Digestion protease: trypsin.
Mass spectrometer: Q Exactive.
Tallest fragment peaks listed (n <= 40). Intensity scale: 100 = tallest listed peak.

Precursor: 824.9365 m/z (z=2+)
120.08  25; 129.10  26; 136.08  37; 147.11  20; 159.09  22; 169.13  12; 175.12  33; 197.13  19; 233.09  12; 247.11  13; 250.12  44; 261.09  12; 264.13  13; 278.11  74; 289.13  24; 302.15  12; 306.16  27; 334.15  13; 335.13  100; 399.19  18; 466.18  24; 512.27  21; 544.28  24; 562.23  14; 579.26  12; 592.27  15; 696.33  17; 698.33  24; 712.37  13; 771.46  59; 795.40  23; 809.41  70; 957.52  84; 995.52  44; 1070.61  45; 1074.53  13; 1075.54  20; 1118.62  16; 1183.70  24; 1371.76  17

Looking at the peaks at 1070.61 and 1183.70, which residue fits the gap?
It works out to 113.09, which fits leucine or isoleucine (L/I) (residue mass 113.08).

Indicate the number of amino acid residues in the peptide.
Length: 15 residues.

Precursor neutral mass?
The expression (m/z − 1.00728) × 2 evaluates to 1647.858 Da.

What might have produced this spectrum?
  NYGMLIGEPTAELIK | near certain, 99%

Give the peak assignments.
129.10,y1-H2O
136.08,Imm-Y
147.11,y1
250.12,a2
261.09,b2-NH3
278.11,b2
302.15,int(GML)
335.13,b3
399.19,int(EPTA)
466.18,b4
512.27,int(PTAEL)
562.23,b5-NH3
579.26,b5
771.46,y7
957.52,y9
1070.61,y10
1183.70,y11
1371.76,y13

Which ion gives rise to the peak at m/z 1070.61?
The ion y10 accounts for m/z 1070.61: the last 10 residues (IGEPTAELIK), charge 1+.

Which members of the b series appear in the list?
b2, b3, b4 and b5.